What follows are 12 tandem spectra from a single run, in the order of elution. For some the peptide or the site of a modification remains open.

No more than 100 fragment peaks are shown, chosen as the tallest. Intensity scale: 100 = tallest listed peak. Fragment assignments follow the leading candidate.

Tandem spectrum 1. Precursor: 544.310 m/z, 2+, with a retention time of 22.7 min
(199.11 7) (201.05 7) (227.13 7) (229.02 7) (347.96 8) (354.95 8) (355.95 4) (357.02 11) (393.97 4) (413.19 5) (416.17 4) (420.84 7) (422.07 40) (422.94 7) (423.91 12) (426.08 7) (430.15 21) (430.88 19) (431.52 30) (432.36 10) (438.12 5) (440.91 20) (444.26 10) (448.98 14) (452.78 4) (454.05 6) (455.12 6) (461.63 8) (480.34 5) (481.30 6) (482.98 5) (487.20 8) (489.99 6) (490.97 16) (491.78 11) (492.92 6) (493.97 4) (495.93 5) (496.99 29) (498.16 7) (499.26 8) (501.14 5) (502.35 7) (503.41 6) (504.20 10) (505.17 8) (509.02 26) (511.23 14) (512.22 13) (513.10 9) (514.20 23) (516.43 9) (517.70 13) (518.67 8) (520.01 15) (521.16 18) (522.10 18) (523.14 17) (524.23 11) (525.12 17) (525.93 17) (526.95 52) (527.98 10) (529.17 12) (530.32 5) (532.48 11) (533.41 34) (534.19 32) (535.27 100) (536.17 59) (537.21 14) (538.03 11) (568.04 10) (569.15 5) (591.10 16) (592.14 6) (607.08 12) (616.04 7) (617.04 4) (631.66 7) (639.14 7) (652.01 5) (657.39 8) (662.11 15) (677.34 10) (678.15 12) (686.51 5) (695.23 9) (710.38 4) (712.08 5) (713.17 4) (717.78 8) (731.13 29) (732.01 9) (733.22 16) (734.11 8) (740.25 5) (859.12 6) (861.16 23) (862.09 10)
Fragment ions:
* 347.96 = y4
* 448.98 = y5 +T
* 520.01 = y6 +A
* 591.10 = y7 +A
* 662.11 = y8 +A
* 733.22 = y9 +A
* 861.16 = y10 +Q
* 431.52 = y10++
* 354.95 = b3 +LIQ
* 426.08 = b4 +A
* 496.99 = b5 +A
* 568.04 = b6 +A
* 639.14 = b7 +A
* 740.25 = b8 +T
* 199.11 = a2
* 535.27 = prec-H2O++
* 498.16 = b5 13C
* 569.15 = b6 13C
* 592.14 = y7 13C
* 734.11 = y9 13C
* 862.09 = y10 13C
Top hit: LIQAAAATGGSK (confidence 0.99)
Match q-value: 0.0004 | Residues whose order the peaks leave open: G9-K12

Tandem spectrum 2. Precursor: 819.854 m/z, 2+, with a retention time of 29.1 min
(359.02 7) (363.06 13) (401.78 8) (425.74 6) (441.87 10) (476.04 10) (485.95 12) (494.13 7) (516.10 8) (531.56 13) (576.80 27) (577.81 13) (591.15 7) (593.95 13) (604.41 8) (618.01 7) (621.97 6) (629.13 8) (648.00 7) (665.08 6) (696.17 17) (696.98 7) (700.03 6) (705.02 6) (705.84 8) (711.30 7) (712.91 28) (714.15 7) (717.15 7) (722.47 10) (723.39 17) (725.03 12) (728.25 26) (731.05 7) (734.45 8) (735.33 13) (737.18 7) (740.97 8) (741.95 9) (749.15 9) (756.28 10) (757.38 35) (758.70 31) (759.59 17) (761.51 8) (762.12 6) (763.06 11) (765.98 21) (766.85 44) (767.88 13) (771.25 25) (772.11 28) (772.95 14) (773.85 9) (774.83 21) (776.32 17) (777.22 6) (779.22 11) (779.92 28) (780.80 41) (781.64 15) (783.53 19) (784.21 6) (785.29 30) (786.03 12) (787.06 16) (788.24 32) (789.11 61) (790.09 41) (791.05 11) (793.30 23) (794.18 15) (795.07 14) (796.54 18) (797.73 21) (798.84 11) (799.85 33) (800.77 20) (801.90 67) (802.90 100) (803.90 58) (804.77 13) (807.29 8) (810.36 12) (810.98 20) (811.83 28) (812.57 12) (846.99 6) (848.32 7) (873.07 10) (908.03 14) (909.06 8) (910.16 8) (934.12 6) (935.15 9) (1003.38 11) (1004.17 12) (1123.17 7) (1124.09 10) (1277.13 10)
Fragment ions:
* 363.06 = y3 +DTK
* 591.15 = y5 +DI
* 793.30 = y7 +SD
* 516.10 = b5
* 776.32 = y7-NH3
* 810.98 = prec-H2O++
* 777.22 = y7-NH3 13C
* 794.18 = y7 13C
Top hit: GIEDTSQDSDDIDTK (confidence 0.90)
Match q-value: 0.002 | Residues whose order the peaks leave open: G1-T5, S6-D8, S9-D10, D11-I12, D13-K15

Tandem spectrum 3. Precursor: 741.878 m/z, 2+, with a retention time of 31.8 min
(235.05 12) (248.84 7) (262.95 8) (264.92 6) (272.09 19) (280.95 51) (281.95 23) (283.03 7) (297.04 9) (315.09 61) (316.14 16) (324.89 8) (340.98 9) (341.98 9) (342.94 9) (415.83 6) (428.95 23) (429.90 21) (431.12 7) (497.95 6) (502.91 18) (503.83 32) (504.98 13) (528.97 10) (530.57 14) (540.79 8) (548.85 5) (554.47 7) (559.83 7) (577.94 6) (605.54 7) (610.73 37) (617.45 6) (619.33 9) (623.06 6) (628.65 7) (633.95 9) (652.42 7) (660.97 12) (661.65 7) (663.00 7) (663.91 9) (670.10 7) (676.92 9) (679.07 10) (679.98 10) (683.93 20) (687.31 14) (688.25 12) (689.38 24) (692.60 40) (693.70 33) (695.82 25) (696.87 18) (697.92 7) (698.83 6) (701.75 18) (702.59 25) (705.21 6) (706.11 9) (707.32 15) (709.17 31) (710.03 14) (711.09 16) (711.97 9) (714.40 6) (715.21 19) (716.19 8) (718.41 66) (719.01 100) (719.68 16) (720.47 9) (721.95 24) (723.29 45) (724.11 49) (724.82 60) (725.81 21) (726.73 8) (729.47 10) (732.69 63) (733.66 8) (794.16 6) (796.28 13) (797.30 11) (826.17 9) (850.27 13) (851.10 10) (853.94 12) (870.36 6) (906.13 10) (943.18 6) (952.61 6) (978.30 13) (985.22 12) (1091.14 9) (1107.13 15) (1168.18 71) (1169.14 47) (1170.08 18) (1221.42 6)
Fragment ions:
* 315.09 = y3 +PAK
* 687.31 = y6 +EKD
* 850.27 = y7 +Y
* 978.30 = y8 +Q
* 1107.13 = y9 +E
* 610.73 = y10++ +I
* 692.60 = y11++ +Y
* 262.95 = b2 +VY
* 796.28 = b6
* 1168.18 = b9 +EKD
* 297.04 = y3-H2O
* 670.10 = y6-NH3
* 732.69 = prec-H2O++
* 1169.14 = b9 13C
Top hit: VYIEQYEKDPAK (confidence 0.99)
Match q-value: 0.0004 | Residues whose order the peaks leave open: E7-D9, P10-K12

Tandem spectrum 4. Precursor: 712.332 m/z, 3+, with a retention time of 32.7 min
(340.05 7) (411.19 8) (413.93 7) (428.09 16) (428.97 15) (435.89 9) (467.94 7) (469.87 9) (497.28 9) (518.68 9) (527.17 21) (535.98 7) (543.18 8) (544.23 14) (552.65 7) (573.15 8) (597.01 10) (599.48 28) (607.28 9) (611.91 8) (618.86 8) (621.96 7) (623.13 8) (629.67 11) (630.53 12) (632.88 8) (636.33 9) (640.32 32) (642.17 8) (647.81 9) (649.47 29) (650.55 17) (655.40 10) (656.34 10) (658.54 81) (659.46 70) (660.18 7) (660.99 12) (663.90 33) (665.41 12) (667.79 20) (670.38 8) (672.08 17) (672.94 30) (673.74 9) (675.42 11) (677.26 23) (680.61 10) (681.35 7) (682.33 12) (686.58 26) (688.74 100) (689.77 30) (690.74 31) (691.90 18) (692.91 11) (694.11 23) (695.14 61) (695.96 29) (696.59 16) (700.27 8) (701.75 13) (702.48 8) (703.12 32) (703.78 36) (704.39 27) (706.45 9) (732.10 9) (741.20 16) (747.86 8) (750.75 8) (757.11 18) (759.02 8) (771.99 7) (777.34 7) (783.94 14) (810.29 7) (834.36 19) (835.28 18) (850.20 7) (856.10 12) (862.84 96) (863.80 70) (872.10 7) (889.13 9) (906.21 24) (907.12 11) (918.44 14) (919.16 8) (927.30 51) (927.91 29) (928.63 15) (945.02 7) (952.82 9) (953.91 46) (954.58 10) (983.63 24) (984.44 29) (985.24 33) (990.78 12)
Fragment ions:
* 543.18 = y5
* 642.17 = y6 +V
* 632.88 = y12++
* 834.36 = y16++
* 862.84 = y17++ +G
* 927.30 = y18++ +E
* 688.74 = y20+++ +PL
* 411.19 = b4
* 640.32 = b13++
* 636.33 = b7-H2O
Top hit: APLEGGEC[Carbamidomethyl]GAAEHVDVGNQPK (confidence 0.99)
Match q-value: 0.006 | Residues whose order the peaks leave open: P2-L3, G6-G9, A10-H13, V14-D15, G17-K21

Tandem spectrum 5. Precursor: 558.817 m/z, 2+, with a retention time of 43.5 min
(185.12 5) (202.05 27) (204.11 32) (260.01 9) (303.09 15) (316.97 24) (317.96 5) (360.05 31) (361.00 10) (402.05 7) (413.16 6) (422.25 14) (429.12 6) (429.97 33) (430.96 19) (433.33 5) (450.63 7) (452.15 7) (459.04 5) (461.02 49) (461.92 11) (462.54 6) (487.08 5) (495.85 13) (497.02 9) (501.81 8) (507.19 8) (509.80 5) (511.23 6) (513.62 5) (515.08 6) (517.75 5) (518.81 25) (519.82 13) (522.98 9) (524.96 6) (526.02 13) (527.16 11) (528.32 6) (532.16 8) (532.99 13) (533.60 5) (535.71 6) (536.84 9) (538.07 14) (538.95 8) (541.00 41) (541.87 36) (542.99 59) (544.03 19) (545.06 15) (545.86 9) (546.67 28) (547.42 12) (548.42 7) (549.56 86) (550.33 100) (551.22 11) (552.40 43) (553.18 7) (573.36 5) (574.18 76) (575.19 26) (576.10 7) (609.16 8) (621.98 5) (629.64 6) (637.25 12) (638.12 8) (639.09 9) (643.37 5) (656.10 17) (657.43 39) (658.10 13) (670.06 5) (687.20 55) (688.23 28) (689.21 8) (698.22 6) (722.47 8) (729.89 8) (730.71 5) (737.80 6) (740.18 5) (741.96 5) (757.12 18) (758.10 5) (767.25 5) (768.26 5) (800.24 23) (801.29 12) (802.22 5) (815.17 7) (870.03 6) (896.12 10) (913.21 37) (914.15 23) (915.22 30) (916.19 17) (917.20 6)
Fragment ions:
* 204.11 = y2 +GK
* 303.09 = y3 +V
* 360.05 = y4 +G
* 461.02 = y5 +T
* 574.18 = y6 +L
* 687.20 = y7 +I
* 800.24 = y8 +L
* 915.22 = y9 +D
* 202.05 = b2 +NS
* 316.97 = b3 +D
* 429.97 = b4 +L
* 542.99 = b5 +I
* 656.10 = b6 +L
* 757.12 = b7 +T
* 913.21 = b9 +GV
* 524.96 = b5-H2O
* 526.02 = b5-NH3
* 639.09 = b6-NH3
* 740.18 = b7-NH3
* 402.05 = a4
* 549.56 = prec-H2O++
* 361.00 = y4 13C
* 461.92 = y5 13C
* 544.03 = b5 13C
* 575.19 = y6 13C
* 688.23 = y7 13C
* 758.10 = b7 13C
* 801.29 = y8 13C
* 914.15 = b9 13C
* 916.19 = y9 13C
Top hit: NSDLILTGVGK (confidence 0.99)
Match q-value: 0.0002 | Residues whose order the peaks leave open: N1-S2, G10-K11

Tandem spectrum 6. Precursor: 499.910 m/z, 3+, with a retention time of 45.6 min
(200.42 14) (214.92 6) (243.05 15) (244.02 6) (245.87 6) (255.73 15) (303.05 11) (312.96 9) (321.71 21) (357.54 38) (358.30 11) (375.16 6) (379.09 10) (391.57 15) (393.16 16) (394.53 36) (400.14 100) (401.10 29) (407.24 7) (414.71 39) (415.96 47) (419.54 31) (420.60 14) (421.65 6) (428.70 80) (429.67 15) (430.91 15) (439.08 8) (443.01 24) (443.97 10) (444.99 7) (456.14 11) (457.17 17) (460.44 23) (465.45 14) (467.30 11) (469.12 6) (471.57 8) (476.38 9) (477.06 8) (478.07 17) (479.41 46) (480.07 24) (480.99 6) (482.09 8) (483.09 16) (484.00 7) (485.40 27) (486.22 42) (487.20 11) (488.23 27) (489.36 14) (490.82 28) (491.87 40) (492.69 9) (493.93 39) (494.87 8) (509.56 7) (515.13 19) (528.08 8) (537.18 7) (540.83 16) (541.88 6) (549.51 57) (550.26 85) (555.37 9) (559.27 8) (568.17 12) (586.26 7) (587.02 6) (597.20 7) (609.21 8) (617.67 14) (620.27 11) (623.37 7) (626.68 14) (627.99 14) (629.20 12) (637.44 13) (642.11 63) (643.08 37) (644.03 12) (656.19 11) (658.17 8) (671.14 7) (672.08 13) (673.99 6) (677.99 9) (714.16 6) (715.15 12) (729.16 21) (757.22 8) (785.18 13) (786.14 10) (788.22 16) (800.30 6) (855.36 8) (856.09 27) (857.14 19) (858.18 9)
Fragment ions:
* 303.05 = y3 +AGR
* 400.14 = y4 +P
* 528.08 = y5 +Q
* 642.11 = y7 +GG
* 321.71 = y7++
* 656.19 = b5
* 757.22 = b6 +T
* 428.70 = b7++ +V
* 457.17 = b8++ +G
* 549.51 = b10++ +GQ
* 419.54 = b7-H2O++
* 486.22 = b9++ or y10-H2O++
* 493.93 = prec-H2O+++
* 401.10 = y4 13C
Top hit: VFFDM[Oxidation]TVGGQPAGR (confidence 0.99)
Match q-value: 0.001 | Residues whose order the peaks leave open: V1-M5, A12-R14

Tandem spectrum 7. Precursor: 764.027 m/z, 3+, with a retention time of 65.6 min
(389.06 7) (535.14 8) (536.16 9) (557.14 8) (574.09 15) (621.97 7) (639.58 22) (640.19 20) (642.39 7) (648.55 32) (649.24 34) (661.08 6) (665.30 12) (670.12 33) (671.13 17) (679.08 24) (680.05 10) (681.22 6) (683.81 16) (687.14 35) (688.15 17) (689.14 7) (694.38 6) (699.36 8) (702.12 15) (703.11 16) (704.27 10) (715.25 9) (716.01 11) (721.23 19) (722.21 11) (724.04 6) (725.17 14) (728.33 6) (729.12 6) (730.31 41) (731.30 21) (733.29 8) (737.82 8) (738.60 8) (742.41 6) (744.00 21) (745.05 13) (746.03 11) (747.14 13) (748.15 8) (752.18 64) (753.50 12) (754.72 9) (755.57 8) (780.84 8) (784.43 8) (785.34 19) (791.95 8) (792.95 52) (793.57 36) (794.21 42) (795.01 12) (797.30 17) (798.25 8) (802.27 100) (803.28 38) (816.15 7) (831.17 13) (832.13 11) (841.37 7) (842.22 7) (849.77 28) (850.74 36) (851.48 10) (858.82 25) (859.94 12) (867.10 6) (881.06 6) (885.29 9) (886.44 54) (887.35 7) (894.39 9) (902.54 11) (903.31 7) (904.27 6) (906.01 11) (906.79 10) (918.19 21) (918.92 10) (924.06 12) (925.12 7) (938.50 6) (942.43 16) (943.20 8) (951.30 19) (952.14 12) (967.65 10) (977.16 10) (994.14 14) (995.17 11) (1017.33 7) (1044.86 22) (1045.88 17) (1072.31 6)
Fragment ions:
* 535.14 = y5
* 621.97 = y6 +S
* 679.08 = y7 +G
* 867.10 = y9 +TS
* 924.06 = y10 +G
* 536.16 = y11++ +F
* 649.24 = y13++ +PQ
* 730.31 = y14++ +Y
* 802.27 = y16++ +GS
* 858.82 = y17++ +L
* 894.39 = y18++ +A
* 951.30 = y19++ +N
* 389.06 = b4
* 574.09 = b6 +NA
* 687.14 = b7 +L
* 831.17 = b9 +GS
* 683.81 = b13++
* 661.08 = y7-H2O
* 680.05 = y7 13C
* 688.15 = b7 13C
* 925.12 = y10 13C
Top hit: GAFINALGSYPQFGTSGSSDDAK (confidence 0.99)
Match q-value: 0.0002 | Residues whose order the peaks leave open: G1-I4, G8-S9, P11-Q12, T15-S16, S19-K23

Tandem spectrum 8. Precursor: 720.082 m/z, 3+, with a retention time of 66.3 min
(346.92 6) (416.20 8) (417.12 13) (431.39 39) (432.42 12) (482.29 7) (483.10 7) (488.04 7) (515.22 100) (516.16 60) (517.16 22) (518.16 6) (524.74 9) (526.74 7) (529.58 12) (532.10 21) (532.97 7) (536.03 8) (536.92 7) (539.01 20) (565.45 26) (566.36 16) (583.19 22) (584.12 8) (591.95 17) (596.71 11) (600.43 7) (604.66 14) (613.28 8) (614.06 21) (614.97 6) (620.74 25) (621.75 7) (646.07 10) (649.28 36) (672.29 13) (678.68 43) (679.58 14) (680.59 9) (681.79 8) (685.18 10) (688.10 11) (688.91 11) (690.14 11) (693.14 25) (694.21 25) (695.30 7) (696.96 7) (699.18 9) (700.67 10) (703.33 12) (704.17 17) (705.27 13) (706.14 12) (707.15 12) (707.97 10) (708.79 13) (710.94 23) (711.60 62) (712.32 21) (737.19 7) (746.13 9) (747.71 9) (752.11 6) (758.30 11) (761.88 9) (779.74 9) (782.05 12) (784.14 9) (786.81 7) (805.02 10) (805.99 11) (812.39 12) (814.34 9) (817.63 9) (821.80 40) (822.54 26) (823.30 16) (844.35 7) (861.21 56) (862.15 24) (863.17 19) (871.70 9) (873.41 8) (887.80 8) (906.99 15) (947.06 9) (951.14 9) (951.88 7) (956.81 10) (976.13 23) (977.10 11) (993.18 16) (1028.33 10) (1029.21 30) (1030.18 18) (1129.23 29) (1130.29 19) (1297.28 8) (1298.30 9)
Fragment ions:
* 483.10 = y5
* 693.14 = y7 +PL
* 346.92 = y7++
* 861.21 = y9 +PA
* 431.39 = y9++
* 1029.21 = y11 +PA
* 515.22 = y11++
* 672.29 = y15++
* 821.80 = y18++ +PTT
* 906.99 = y20++ +GL
* 1028.33 = b11
* 1129.23 = b12 +T
* 1297.28 = b14 +PA
* 649.28 = b14++
* 746.13 = y8-H2O
* 488.04 = a5
* 565.45 = y12++ or b12++
* 862.15 = y9 13C
* 1030.18 = y11 13C
Top hit: VFVGLPTTGGVTPAPAPLPAPAK (confidence 0.99)
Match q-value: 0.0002 | Residues whose order the peaks leave open: V1-V3, G4-L5, P6-T8, G9-V11, P13-A14, P15-A16, P17-L18, P19-K23

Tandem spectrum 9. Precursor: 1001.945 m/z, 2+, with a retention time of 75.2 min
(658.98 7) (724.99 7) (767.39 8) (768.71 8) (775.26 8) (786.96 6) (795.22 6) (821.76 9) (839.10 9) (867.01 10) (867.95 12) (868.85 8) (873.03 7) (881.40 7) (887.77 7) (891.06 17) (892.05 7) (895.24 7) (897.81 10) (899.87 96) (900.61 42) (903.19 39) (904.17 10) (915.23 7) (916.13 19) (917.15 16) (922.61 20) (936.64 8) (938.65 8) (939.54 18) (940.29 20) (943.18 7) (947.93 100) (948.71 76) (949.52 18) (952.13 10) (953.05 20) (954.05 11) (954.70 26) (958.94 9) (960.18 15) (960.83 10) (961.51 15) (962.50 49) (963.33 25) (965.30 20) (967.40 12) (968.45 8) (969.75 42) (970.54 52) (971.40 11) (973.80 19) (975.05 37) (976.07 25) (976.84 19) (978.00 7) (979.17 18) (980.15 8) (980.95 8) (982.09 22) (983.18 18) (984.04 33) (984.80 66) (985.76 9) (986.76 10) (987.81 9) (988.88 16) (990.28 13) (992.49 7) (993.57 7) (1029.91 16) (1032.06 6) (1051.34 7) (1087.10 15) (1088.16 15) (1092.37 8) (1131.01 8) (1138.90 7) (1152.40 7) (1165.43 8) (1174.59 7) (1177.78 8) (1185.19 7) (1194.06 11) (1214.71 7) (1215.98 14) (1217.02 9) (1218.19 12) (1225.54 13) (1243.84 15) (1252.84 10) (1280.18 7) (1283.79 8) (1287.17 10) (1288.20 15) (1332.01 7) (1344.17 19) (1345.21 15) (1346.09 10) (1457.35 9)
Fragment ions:
* 899.87 = y16++
Top hit: GFPDELGAEAM[Oxidation]M[Oxidation]FEALDK (confidence 0.90)
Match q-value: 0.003 | Residues whose order the peaks leave open: G1-F2, P3-K18

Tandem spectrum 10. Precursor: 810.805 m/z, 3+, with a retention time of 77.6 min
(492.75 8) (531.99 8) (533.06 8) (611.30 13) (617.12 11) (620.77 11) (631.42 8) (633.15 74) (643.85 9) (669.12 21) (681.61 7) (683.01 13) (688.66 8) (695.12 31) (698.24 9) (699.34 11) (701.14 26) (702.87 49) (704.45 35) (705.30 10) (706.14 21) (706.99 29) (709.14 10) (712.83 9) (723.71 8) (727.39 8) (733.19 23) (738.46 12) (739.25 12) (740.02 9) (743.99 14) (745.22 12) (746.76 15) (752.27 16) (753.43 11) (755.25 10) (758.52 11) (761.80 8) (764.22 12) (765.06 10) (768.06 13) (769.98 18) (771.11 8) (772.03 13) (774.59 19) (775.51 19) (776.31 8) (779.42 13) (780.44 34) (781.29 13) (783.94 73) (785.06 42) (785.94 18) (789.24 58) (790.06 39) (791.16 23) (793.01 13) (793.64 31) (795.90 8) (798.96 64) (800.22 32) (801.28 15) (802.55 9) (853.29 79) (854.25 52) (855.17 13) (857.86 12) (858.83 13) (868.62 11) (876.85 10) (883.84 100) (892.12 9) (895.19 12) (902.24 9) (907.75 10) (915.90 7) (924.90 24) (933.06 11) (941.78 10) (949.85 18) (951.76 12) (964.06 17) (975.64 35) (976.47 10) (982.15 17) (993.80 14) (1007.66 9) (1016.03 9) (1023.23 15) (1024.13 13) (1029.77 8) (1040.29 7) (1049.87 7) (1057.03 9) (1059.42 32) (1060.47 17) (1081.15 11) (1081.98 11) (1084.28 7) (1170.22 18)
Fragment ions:
* 853.29 = y8
* 868.62 = y17++
* 789.24 = b15++
* 704.45 = y14++ or b13++
* 854.25 = y8 13C
Top hit: SELHDLLSKPSLSGIPLLVLGNK (confidence 0.65); SEIHDLLSKPSLSGIPLLVLGNK (confidence 0.25)

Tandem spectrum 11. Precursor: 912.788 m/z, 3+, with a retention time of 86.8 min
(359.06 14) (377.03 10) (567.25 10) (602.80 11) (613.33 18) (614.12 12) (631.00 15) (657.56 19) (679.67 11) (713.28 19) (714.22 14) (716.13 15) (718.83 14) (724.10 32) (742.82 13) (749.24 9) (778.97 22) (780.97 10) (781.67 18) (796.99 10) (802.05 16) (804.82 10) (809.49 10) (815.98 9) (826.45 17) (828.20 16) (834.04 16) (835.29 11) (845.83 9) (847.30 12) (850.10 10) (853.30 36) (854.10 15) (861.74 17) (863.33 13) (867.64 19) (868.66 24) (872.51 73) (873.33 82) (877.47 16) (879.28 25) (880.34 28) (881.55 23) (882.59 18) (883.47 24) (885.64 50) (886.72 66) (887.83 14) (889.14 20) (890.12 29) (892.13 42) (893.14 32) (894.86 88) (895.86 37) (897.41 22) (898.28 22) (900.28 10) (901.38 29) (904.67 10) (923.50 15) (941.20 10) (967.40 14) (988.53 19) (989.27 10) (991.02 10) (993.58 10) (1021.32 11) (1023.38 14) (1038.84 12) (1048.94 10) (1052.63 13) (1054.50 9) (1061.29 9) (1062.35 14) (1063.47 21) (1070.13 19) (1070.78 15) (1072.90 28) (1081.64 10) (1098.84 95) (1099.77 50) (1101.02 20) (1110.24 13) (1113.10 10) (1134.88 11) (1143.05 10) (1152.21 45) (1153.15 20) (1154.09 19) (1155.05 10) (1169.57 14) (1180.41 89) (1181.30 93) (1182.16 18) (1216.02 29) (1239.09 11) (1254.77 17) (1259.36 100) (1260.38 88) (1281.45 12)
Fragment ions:
* 724.10 = y6
* 853.30 = y7 +E
* 1180.41 = y10 +VDI
* 1070.78 = y18++
* 1098.84 = y19++ +G
* 1216.02 = y21++ +AY
* 1259.36 = y22++ +S
* 377.03 = b4
* 778.97 = b14++
* 885.64 = b16++ +VD
* 1113.10 = b20++
* 889.14 = b8 or y23+++
* 854.10 = y7 13C
Top hit: AM[Oxidation]SAYGYEIVQTLIVDIEPDEHVK (confidence 0.99)
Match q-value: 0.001 | Residues whose order the peaks leave open: A1-M2, Y7-I14, V15-D16, P19-D20, E21-K24

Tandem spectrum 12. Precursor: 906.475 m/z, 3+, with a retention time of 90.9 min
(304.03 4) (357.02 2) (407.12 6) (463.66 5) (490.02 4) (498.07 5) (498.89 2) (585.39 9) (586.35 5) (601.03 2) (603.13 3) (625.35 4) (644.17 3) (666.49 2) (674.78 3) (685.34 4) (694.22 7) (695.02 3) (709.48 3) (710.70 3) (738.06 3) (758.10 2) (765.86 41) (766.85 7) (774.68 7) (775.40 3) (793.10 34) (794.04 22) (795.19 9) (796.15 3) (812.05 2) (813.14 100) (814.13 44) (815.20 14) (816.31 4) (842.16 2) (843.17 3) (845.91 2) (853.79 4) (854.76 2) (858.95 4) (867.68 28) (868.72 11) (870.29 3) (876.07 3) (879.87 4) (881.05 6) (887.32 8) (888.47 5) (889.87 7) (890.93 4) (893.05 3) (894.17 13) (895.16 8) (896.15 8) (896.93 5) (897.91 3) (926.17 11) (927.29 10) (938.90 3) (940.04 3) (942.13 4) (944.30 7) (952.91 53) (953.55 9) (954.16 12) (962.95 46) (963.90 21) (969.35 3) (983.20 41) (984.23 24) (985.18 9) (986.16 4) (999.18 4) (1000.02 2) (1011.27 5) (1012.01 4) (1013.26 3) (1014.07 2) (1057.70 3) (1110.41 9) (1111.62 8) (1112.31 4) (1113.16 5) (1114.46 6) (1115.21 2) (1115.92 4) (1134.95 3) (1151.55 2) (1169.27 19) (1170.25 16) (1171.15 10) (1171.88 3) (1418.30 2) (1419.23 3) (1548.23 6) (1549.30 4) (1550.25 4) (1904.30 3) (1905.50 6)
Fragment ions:
* 304.03 = y2 +ER
* 490.02 = y4 +AD
* 603.13 = y5 +L
* 813.14 = y7 +PL
* 926.17 = y8 +I
* 983.20 = y9 +G
* 1169.27 = y10 +W
* 585.39 = y10++
* 685.34 = y12++ +SI
* 962.95 = y17++
* 1110.41 = y20++ +PVV
* 498.07 = b5
* 793.10 = b8 +PVV
* 894.17 = b9 +T
* 774.68 = b15++
* 867.68 = b16++ +W
* 896.15 = b17++ +G
* 952.91 = b18++ +I
* 1114.46 = b21++ +PLL
* 765.86 = b15-H2O++
* 954.16 = y17-NH3++ or y17-H2O++
* 498.89 = b5 13C
* 794.04 = b8 13C
* 814.13 = y7 13C
* 895.16 = b9 13C
* 984.23 = y9 13C
* 1170.25 = y10 13C
Top hit: AEEPAPVVTPEEVSIWGIPLLADER (confidence 0.99)
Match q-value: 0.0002 | Residues whose order the peaks leave open: A1-A5, P6-V8, P10-V13, S14-I15, P19-L20, A22-D23, E24-R25

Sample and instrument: The proteins underwent trypsin digestion. Spectra were acquired by CID fragmentation. The fragment scans are low resolution (about ±0.5 m/z).